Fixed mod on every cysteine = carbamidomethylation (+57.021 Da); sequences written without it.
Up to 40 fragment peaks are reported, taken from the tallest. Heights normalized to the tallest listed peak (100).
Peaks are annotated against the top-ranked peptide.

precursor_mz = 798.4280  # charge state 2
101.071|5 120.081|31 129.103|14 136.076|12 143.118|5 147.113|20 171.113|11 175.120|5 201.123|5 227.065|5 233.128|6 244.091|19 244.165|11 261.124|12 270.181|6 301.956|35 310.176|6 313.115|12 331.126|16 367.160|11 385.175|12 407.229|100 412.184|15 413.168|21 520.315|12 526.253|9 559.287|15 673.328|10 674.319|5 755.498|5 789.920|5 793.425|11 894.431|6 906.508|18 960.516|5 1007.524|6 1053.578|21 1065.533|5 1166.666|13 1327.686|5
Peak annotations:
147.113 → y1
310.176 → y2
407.229 → y3
520.315 → y4
793.425 → y6
906.508 → y7
1053.578 → y8
1166.666 → y9
244.091 → b2
331.126 → b3
129.103 → y1-18
227.065 → b2-17
313.115 → b3-18
412.184 → b4-18
413.168 → b4-17
526.253 → b5-17
101.071 → a1
789.920 → precursor-17^2+
201.123 → int LS
233.128 → int PY-28
261.124 → int PY
120.081 → imm F
136.076 → imm Y
Plausible peptides:
1. QDSVLFLSWIPYK [very high]
Molecular formula: C78H114N16O20 | Theoretical neutral mass: 1594.8395 Da | Precursor error: +1.2 ppm | Bonds covered: 10 of 12 | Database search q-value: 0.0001

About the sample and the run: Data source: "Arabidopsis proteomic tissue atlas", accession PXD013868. Source organism: Arabidopsis thaliana. Digestion: trypsin. The measurements used Q Exactive HF as the mass spectrometer and HCD for fragmentation.